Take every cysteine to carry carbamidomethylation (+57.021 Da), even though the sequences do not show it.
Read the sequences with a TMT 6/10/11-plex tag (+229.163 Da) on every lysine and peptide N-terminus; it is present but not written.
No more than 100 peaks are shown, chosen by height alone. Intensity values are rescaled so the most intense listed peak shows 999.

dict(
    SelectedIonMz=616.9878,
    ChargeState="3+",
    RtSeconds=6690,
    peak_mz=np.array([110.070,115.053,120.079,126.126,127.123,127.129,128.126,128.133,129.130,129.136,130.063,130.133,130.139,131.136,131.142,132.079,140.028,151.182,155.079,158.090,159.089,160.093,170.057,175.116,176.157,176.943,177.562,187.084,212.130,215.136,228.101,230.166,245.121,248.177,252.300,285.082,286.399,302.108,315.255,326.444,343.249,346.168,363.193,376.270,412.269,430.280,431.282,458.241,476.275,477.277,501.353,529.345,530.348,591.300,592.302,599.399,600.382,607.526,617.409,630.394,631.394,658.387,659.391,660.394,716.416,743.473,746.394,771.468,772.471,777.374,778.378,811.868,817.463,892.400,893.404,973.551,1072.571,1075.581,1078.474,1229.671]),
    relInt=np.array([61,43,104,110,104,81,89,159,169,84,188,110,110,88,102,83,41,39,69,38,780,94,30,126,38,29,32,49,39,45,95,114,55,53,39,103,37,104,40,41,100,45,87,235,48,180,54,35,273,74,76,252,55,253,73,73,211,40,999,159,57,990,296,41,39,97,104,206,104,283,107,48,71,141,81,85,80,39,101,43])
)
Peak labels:
126.126	tag reporter
127.123	tag reporter
127.129	tag reporter
128.126	tag reporter
128.133	tag reporter
129.130	tag reporter
129.136	tag reporter
130.133	tag reporter
130.139	tag reporter
131.136	tag reporter
131.142	tag reporter
158.090	y1-17
159.089	Imm-W
160.093	Imm-W iso1
175.116	y1
215.136	internal LT
230.166	tag ion
245.121	y2-17
302.108	internal WD
315.255	a1
343.249	b1
346.168	y3-17
363.193	y3
412.269	b2-18
430.280	b2
431.282	b2 iso1
476.275	y4
477.277	y4 iso1
501.353	a3
529.345	b3
530.348	b3 iso1
591.300	y5
592.302	y5 iso1
630.394	a4
631.394	a4 iso1
658.387	b4
659.391	b4 iso1
660.394	b4 iso2
743.473	a5
771.468	b5
772.471	b5 iso1
777.374	y6
778.378	y6 iso1
892.400	y7
893.404	y7 iso1
1072.571	b7
1078.474	y8
Call: LSVEIWDWDLTSR - almost certain, 99%
Modifications: only the fixed ones; Elemental formula: C82[13C]4H130N19[15N]O25; Calculated monoisotopic mass: 1847.9621 Da; Matched intensity: 68%; Cleavages seen: 11 of 12; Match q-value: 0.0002; Protein: Protein kinase C beta type (Prkcb, P68404); Residues: 240-252; Neutral mass: 1847.942 Da

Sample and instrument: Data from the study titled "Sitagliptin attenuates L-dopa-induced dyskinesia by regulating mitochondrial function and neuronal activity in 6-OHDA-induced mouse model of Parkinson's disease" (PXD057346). This sample is of Mus musculus origin. Sample conditions: run type: fraction series; material: striatum; mixed conditions: vehicle + L-dopa and sitagliptin + L-dopa; fraction: fraction 09. Digested with trypsin. The spectra come from Orbitrap Exploris 240, and fragmentation was by HCD.